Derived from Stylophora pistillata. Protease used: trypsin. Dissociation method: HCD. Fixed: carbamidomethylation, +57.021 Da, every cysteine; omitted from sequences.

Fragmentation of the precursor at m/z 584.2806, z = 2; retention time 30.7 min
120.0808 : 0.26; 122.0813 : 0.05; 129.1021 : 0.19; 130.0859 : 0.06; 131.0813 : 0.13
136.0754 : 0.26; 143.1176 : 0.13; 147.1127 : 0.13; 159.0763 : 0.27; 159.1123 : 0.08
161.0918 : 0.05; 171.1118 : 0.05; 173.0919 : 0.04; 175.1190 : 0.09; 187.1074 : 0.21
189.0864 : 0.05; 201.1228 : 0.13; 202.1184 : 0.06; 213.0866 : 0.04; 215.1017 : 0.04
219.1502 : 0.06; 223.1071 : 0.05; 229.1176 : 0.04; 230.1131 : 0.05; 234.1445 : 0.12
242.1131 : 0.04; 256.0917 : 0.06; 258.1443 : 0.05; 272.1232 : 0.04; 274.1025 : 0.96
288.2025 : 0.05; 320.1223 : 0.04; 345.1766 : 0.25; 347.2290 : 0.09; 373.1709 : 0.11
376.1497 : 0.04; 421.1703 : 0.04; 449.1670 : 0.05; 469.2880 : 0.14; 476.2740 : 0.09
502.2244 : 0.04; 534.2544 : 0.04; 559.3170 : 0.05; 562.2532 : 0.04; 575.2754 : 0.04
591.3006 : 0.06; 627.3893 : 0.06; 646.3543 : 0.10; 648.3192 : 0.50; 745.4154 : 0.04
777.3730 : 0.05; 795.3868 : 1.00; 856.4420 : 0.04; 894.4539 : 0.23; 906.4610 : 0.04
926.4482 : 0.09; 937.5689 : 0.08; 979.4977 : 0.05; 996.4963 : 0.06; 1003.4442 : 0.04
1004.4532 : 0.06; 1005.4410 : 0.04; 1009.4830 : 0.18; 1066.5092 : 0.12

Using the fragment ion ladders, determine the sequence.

Charge 2+ and m/z 584.2806 put the neutral mass of the precursor at 1166.547 Da.

Take water plus a proton (19.018) as the start and read the y series from the C-terminus:
y1 147.1127: +128.0949 = K
y2 234.1445: +87.0318 = S
y3 347.2290: +113.0845 = L/I
y4 476.2740: +129.0450 = E
y5 591.3006: +115.0266 = D
y6 648.3192: +57.0186 = G
y7 795.3868: +147.0676 = F
y8 894.4539: +99.0671 = V
y9 1009.4830: +115.0291 = D
y10 1066.5092: +57.0262 = G
Last y ion to whole peptide (MH+): 101.04 = T

b series, N-terminal end first, starting from the mass of a proton (1.007):
b2 159.0763: +158.0690 = a gap consistent with A + S, or G + T
b3 274.1025: +115.0262 = D
b4 373.1709: +99.0684 = V

So the match is TGDVFGDELSK, and its mass works out to 1166.546 Da. The ladders do not distinguish L from I.

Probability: 99%
Ion assignments: 795.3868 is y7; 274.1025 is b3; 648.3192 is y6; 159.0763 is b2; 120.0808 is imm F; 345.1766 is a4; 894.4539 is y8; 187.1074 is DV-CO internal; 129.1021 is y1-H2O; 1009.4830 is y9; 147.1127 is y1; 131.0813 is a2; 201.1228 is LS internal; 234.1445 is y2; 1066.5092 is y10; 373.1709 is b4; 476.2740 is y4; 347.2290 is y3; 130.0859 is y1-NH3; 591.3006 is y5; 256.0917 is b3-H2O; 449.1670 is FGDE internal; 777.3730 is y7-H2O; 575.2754 is p-H2O 2+; 502.2244 is b5-H2O; 215.1017 is DV internal; 320.1223 is FGD internal; 272.1232 is GDV internal; 1003.4442 is b10-H2O